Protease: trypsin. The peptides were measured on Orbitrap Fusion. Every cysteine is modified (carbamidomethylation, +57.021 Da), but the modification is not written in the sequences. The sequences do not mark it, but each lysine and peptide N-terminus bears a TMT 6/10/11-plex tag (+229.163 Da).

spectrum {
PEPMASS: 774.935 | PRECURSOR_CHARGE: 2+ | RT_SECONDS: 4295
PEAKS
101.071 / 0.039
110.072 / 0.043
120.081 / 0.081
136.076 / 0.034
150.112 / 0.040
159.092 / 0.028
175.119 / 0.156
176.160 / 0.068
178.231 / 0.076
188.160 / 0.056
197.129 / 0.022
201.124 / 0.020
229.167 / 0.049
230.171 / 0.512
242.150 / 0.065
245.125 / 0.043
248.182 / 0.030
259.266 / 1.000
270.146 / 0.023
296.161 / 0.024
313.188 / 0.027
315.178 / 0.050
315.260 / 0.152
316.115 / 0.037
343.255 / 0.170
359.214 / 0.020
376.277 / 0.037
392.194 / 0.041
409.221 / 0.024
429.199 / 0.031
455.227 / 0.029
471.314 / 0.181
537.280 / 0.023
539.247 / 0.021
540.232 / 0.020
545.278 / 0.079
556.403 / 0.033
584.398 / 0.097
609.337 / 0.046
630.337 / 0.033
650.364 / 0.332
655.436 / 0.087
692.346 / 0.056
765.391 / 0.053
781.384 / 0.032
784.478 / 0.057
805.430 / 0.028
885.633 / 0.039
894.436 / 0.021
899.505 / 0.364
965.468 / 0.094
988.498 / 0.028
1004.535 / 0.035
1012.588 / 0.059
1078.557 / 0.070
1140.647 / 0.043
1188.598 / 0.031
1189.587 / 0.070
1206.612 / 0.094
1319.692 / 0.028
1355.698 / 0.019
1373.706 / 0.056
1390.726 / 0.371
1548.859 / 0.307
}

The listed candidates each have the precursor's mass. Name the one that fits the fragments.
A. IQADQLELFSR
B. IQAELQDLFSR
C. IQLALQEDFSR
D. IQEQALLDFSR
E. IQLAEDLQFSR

E

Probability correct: 99%
Matched peaks:
imm. Q: 101.07
imm. F: 120.08
y1: 175.12
intact tag: 230.17
internal QL: 242.15
y2-NH3: 245.13
internal QLA: 313.19
a1: 315.26
internal AED: 316.12
b1: 343.26
y3-NH3: 392.19
y3: 409.22
internal LAED: 429.20
b2: 471.31
y4: 537.28
a3: 556.40
b3: 584.40
y5: 650.36
b4: 655.44
y6: 765.39
b5: 784.48
y7: 894.44
b6: 899.51
y8: 965.47
b7: 1012.59
y9: 1078.56
b8: 1140.65
y10-H2O: 1188.60
y10-NH3: 1189.59
y10: 1206.61
precursor: 1548.86